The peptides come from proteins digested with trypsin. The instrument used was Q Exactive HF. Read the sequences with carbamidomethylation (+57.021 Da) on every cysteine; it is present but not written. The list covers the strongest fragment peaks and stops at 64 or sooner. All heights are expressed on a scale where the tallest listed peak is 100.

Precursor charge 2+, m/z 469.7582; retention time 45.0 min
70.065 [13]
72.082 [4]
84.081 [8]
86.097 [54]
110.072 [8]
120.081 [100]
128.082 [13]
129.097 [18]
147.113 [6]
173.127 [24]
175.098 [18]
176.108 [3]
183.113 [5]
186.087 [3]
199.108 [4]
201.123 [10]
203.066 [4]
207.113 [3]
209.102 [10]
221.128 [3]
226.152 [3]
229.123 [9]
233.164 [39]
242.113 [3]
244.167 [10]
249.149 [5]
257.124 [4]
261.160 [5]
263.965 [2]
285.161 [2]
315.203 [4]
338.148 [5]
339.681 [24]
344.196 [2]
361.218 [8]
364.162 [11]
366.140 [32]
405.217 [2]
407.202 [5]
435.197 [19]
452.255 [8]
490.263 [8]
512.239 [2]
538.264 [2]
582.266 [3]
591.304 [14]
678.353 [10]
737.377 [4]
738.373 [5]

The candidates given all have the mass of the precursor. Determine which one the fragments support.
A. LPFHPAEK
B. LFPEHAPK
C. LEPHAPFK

The peptide is LFPEHAPK (B). Tally of matched b and y ions: 1 for A, 7 for B and 1 for C.

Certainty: secure, 99%
Fragment assignments:
70.065 → immonium P
84.081 → immonium K-NH3
86.097 → immonium L/I
110.072 → immonium H
120.081 → immonium F
147.113 → y1
209.102 → HA internal
233.164 → a2
244.167 → y2
261.160 → b2
315.203 → y3
338.148 → EHA internal
339.681 → y6 2+
364.162 → PEH internal
435.197 → PEHA internal
452.255 → y4
678.353 → y6